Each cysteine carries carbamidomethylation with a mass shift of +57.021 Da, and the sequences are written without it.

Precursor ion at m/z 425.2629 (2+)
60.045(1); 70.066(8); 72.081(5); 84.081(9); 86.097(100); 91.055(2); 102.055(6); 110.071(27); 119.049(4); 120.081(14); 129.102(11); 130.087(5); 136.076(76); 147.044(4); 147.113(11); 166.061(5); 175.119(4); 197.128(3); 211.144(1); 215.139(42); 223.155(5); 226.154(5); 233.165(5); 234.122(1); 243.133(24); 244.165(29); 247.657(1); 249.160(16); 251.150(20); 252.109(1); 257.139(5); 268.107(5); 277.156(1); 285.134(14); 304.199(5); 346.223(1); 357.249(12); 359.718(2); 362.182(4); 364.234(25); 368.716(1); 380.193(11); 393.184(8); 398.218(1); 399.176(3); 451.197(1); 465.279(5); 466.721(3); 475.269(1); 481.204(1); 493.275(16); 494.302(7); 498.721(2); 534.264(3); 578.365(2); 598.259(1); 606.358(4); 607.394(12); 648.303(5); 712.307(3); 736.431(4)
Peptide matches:
#1 LELHLPK | almost certain
Elemental formula: C40H68N10O10; Calculated monoisotopic mass: 848.5120 Da; Matched intensity: 68%; Bond coverage: 6 of 6; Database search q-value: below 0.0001; Taxon: Homo sapiens; Measured neutral mass: 848.511 Da; Residues whose order the peaks leave open: none
Fragment annotation:
70.066 → imm. P
84.081 → imm. K-NH3
86.097 → imm. L/I
102.055 → imm. E
110.071 → imm. H
129.102 → y1-H2O+
130.087 → y1-NH3+
147.113 → y1+
211.144 → int LP
215.139 → a2+
223.155 → int LH-CO
226.154 → y2-H2O+
243.133 → b2+
244.165 → y2+
247.657 → y4++
251.150 → int LH
304.199 → y5++
357.249 → y3+
359.718 → y6-H2O++
362.182 → int ELH-H2O
364.234 → int LHL
368.716 → y6++
380.193 → int ELH
465.279 → a4+
475.269 → b4-H2O+
493.275 → b4+
494.302 → y4+
578.365 → a5+
606.358 → b5+
607.394 → y5+
736.431 → y6+

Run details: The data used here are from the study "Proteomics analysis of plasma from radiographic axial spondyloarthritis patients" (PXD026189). Sample from Homo sapiens. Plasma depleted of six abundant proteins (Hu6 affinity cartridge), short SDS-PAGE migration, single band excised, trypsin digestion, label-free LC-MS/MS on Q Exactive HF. Sample details: material: depleted plasma; treatment: adalimumab; clinical group: axial spondyloarthritis, non-responder. The proteins had been digested by trypsin. The spectra were recorded on Q Exactive HF.